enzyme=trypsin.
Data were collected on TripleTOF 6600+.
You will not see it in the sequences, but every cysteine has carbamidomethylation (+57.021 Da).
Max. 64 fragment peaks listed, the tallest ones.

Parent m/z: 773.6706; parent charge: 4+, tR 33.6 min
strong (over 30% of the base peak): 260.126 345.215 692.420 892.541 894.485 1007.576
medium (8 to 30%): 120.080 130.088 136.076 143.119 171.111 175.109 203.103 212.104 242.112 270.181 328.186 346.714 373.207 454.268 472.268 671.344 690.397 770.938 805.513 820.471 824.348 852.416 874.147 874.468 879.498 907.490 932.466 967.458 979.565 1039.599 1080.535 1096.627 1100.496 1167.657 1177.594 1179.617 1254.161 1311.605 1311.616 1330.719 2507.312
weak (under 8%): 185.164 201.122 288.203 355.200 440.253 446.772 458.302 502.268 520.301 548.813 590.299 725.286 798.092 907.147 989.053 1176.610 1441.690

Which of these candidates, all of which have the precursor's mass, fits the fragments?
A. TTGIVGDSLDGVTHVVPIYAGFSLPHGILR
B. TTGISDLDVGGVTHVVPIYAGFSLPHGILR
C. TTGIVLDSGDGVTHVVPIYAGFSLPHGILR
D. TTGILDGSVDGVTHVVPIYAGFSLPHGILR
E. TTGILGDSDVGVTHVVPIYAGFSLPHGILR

Answer: C
A count of matched b and y ions gives 22 for A, 20 for B, 25 for C, 20 for D and 20 for E.

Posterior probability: 99%
Interpreted peaks: y6 = 692.420, y8 = 892.541, b3 = 260.126, a4 = 345.215, y10 = 1096.627, y14++ = 770.938, b4 = 373.207, b2 = 203.103, y12 = 1330.719, a2 = 175.109, b3-H2O = 242.112, y11 = 1167.657, imm. Y = 136.076, internal-GI-CO = 143.119, y6++ = 346.714, y7 = 805.513, y24 = 2507.312, y25+++ = 874.147, imm. F = 120.080, y9 = 1039.599, y24++ = 1254.161, internal-GI = 171.111, internal-VLD = 328.186, b5 = 472.268, internal-GIV = 270.181, b5-H2O = 454.268, y15++ = 820.471, y2 = 288.203, y8++ = 446.772, y4 = 458.302, internal-PIYAG = 502.268, y9++ = 520.301, y10++ = 548.813, y23+++ = 798.092, y26+++ = 907.147, y18++ = 989.053, internal-VT = 201.122, b4-H2O = 355.200